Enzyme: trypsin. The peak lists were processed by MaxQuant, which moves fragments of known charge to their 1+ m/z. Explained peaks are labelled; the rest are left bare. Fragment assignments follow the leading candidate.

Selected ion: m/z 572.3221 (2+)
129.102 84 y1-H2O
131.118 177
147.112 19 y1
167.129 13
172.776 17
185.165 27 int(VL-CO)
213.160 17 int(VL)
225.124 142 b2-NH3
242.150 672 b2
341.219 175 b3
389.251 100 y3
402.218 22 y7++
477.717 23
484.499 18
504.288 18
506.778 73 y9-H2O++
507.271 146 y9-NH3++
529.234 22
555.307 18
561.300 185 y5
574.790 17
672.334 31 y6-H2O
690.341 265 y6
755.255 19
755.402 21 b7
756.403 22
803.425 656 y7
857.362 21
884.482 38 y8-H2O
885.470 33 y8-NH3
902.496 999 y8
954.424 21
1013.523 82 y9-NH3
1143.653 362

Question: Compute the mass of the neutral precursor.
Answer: Taking the proton mass 1.00728 off the m/z and then multiplying by 2 gives 1142.630 Da.

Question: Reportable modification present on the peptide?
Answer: No reportable modification.

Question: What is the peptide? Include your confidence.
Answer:
1. LQVLEGDNKK	confident, 99%